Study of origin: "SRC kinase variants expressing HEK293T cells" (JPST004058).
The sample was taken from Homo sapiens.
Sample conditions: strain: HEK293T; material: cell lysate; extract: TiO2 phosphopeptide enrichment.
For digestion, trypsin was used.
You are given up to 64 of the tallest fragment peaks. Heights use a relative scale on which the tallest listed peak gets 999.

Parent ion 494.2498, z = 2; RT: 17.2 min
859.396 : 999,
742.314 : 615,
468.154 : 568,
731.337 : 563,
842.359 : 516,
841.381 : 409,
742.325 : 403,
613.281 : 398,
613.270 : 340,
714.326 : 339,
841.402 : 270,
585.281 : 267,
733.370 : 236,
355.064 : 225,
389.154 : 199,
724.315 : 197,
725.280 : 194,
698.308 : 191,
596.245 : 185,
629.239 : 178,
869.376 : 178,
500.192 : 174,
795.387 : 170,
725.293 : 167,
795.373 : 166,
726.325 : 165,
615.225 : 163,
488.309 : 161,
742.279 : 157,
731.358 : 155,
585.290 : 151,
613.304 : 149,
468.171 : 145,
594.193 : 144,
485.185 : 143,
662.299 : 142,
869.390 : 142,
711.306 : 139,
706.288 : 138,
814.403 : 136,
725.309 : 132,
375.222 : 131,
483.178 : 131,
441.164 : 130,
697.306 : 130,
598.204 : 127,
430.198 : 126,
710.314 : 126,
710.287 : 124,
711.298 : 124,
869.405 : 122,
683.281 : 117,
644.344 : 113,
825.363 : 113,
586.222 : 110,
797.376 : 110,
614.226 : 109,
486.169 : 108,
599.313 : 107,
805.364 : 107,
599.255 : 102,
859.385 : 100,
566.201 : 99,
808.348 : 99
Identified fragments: 375.222 (y3), 488.309 (y4), 731.337 (y5), 859.396 (y6), 430.198 (y6(2+)), 500.192 (b3), 613.270 (b4), 742.314 (b5), 841.381 (b6), 842.359 (y6-NH3), 596.245 (b4-NH3), 724.315 (b5-H2O), 725.293 (b5-NH3), 585.281 (a4)
Peptide candidates:
1) KQY(+79.97)LEVK: 0.99
Modifications: phosphorylation on Y3 | Molecular formula: C42H71N10O15P | Precursor mass error: +1.3 ppm | Explained intensity: 37% | Cleavages seen: 6 of 6 | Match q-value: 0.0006 | Observed mass: 986.485 Da | Residues the ladder does not order: none